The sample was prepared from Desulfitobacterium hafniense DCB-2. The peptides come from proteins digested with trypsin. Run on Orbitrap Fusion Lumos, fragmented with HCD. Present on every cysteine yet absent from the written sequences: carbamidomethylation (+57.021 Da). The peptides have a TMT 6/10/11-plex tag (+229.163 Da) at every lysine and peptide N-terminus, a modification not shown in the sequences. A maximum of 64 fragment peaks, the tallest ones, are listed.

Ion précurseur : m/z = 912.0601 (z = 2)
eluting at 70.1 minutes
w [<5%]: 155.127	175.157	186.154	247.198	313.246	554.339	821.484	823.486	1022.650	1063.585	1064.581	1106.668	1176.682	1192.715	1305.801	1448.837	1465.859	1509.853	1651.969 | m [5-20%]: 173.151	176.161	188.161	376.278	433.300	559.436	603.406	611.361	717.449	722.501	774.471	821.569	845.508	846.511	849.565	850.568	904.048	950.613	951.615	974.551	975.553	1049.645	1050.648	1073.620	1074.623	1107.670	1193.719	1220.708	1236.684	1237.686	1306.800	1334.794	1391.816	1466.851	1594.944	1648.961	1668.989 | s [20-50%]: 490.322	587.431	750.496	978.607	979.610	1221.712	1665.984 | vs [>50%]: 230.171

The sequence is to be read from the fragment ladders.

The uncharged mass of the precursor at m/z 912.0601 (2+) is 1822.106 Da.

y series read C-terminus first; origin at water plus a proton (19.018):
y1 376.278: +357.260 = K(+229.16)
y2 433.300: +57.022 = G
y3 490.322: +57.022 = G
y4 603.406: +113.084 = L/I
y5 717.449: +114.043 = N
y6 774.471: +57.022 = G
y7 845.508: +71.037 = A
y8 974.551: +129.043 = E
y9 1073.620: +99.069 = V
y10 1236.684: +163.064 = Y
End of the y ladder to MH+: 586.43 = K(+229.16) with the terminal +229.16

b ions, from the N-terminus, starting at a proton (1.007):
b1 587.431: +586.424 = K(+229.16) with the terminal +229.16
b2 750.496: +163.065 = Y
b3 849.565: +99.069 = V
b4 978.607: +129.042 = E
b5 1049.645: +71.038 = A
b6 1106.668: +57.023 = G
b7 1220.708: +114.040 = N

The peptide that matches is KYVEAGNLGGK, with a calculated mass of 1822.092 Da. Caveat: nothing in these steps tells L from I.

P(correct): 99%
Fragment matches: 230.171 tag ion; 587.431 b1; 979.610 b4 iso1; 978.607 b4; 490.322 y3; 750.496 b2; 559.436 a1; 846.511 y7 iso1; 845.508 y7; 774.471 y6; 376.278 y1; 722.501 a2; 849.565 b3; 433.300 y2; 975.553 y8 iso1; 1050.648 b5 iso1; 1220.708 b7; 1049.645 b5; 821.569 a3; 974.551 y8; 1236.684 y10; 603.406 y4; 951.615 a4 iso1; 717.449 y5; 950.613 a4; 1073.620 y9; 1106.668 b6; 1192.715 a7